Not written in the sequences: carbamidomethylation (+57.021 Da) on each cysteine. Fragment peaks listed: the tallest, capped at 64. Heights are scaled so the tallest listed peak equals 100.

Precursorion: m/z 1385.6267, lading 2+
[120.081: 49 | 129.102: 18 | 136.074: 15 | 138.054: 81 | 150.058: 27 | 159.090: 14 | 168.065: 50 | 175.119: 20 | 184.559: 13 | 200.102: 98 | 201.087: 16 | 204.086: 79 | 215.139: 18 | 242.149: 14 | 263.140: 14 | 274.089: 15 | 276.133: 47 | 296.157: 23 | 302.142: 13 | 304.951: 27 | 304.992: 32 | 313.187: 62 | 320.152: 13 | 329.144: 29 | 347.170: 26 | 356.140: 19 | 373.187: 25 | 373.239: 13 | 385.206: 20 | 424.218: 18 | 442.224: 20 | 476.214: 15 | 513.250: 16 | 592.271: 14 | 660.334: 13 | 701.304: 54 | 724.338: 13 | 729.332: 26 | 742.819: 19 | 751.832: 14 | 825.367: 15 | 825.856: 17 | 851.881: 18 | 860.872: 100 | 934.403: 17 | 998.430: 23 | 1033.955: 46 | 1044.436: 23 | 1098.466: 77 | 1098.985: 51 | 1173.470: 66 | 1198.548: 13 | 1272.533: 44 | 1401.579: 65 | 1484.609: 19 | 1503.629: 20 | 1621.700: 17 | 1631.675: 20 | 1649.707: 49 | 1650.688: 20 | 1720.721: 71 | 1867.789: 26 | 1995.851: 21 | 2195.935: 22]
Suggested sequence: PEEVHHGEEEVETFAFQAEIAQLM
Probability correct: 99%
Modified residues: none
Chemical formula: C122H180N30O42S
Calculated monoisotopic mass: 2769.2592 Da
From protein: Heat shock protein HSP 90-beta (Hsp90ab1, P11499)
Observed mass: 2769.239 Da
Residues the ladder does not order: P1-E3, V4-H5, G7-E9, I20-Q22
Ions assigned: 150.058 = y1, 263.140 = y2, 356.140 = b3, 592.271 = b5, 729.332 = b6, 1044.436 = b9, 1173.470 = b10, 1272.533 = b11, 1401.579 = b12, 701.304 = b12++, 751.832 = b13++, 1649.707 = b14, 825.367 = b14++, 1720.721 = b15, 860.872 = b15++, 1867.789 = b16, 934.403 = b16++, 1995.851 = b17, 998.430 = b17++, 1033.955 = b18++, 2195.935 = b19, 1098.466 = b19++, 373.187 = y3-H2O, 1484.609 = b13-H2O, 742.819 = b13-H2O++, 1631.675 = b14-H2O, 851.881 = b15-H2O++, 1621.700 = a14, 200.102 = QA internal, 201.087 = AE internal, 242.149 = QL internal, 276.133 = FQ internal, 313.187 = IAQ internal, 329.144 = QAE internal, 347.170 = AFQ internal, 385.206 = AEIA internal, 442.224 = QAEI internal, 120.081 = immonium F

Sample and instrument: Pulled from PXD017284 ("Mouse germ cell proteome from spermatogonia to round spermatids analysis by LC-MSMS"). organism=Mus musculus. Sample conditions: material: male germ cells; fraction: fraction 1. The protease used was trypsin. Instrument and fragmentation method: Q Exactive HF, HCD.